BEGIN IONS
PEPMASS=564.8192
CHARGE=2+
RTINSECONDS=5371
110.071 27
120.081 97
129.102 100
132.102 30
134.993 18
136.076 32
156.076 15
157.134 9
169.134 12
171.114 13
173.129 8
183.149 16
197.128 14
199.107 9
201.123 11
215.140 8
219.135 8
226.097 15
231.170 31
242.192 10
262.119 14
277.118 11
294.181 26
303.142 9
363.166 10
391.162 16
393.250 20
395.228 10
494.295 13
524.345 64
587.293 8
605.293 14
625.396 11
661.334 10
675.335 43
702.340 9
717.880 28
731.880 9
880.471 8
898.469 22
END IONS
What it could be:
1. GGFEITPPVVL, 99%
Elemental formula: C54H85N11O15 | Theoretical neutral mass: 1127.6227 Da | Error: +1.0 ppm | Explained intensity: 45% | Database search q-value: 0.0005 | From protein: Nucleophosmin (NPM1, P06748) | Location: 90-100 | Order not shown by the fragments: G1-F3, P8-V9
Peak labels: F immonium = 120.081; y1 = 132.102; y2 = 231.170; b3 = 262.119; int. PPV = 294.181; a4 = 363.166; b4 = 391.162; int. PPVV = 393.250; int. TPPV = 395.228; y5 = 524.345; b6 = 605.293; y6 = 625.396; b7 = 702.340; b9 = 898.469

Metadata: Species listed for the study: Escherichia coli and Homo sapiens. Recorded for this sample: strain: A549; material: cells. Data were acquired on peptides that had not been treated with a protease. Which instrument and fragmentation? Orbitrap Exploris 480 and HCD.